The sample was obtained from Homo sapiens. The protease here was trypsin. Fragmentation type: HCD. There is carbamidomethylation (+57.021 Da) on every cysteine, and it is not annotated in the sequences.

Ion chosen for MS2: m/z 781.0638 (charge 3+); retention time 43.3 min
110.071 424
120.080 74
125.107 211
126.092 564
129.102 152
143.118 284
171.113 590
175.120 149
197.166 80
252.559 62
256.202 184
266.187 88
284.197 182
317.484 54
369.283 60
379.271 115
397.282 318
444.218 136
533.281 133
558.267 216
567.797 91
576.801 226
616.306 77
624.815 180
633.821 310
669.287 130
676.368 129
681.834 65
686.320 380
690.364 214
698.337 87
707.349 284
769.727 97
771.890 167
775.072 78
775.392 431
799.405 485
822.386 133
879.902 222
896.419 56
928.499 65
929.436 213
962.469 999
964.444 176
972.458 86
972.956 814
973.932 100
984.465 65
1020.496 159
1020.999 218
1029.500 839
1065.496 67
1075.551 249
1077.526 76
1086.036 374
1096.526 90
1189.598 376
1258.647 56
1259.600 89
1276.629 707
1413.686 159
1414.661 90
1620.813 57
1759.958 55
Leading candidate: (ac)-KLISVDTEHSNIYLQNGPDR
Chance of being right: 0.99
Runners-up: -
Chemical formula: C101H161N29O35
Calculated monoisotopic mass: 2340.1710 Da
Error: -0.6 ppm
Source protein: Ceruloplasmin (CP, P00450)
Organism: Homo sapiens
Measured neutral mass: 2340.170 Da
Fragment assignments:
immonium H 110.07
a1 143.12
b1 171.11
y1 175.12
a2 256.20
b2-H2O 266.19
b2 284.20
a3 369.28
b3-H2O 379.27
b3 397.28
y4 444.22
b9^2 533.28
y5 558.27
b10-H2O^2 567.80
b10^2 576.80
b11-H2O^2 624.82
b11^2 633.82
y6-NH3 669.29
y6 686.32
b12^2 690.36
y12-H2O^2 698.34
y12^2 707.35
b13^2 771.89
precursor-NH3^3 775.39
y7 799.41
y14^2 822.39
y15^2 879.90
b8 928.50
y16^2 929.44
y8 962.47
y17-NH3^2 964.44
y17^2 972.96
y18-H2O^2 1020.50
y18-H2O^2+i 1021.00
y18^2 1029.50
y9 1075.55
y19-NH3^2 1077.53
y19^2 1086.04
y10 1189.60
y11-NH3 1259.60
y11 1276.63
y12 1413.69